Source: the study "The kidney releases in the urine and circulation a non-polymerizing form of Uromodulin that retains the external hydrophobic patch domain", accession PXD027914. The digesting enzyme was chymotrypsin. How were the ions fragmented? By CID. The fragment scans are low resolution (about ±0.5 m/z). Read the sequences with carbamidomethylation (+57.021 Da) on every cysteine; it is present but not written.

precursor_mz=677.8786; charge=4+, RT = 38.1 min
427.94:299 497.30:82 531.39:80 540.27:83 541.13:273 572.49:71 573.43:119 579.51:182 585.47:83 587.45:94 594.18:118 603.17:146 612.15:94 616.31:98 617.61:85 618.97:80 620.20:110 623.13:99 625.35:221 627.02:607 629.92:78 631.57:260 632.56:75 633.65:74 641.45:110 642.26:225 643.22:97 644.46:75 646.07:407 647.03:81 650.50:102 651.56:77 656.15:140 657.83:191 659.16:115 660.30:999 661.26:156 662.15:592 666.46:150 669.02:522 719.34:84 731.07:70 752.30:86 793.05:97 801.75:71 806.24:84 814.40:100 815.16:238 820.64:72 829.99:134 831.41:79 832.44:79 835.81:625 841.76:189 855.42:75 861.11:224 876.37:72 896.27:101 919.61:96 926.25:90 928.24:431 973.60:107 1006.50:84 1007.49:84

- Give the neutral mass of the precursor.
  2707.485 Da, calculated as (m/z − 1.00728) × 4.

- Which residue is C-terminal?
  W, that is, tryptophan.

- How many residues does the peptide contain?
  The peptide has 23 residues.

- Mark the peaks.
  427.94 [y7^2], 625.35 [y5], 659.16 [b11^2], 815.16 [b14^2], 835.81 [b22^3], 926.25 [y16^2], 928.24 [b16^2], 973.60 [b8]

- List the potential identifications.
  #1 KNM[Oxidation]KKIVDQNTKLAPETKAVIHW (near certain)

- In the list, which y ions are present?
  y5, y7 and y16.

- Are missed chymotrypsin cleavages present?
  1, located after L13.

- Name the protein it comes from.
  Carboxypeptidase E (CPE, P16870), residues 213 to 235.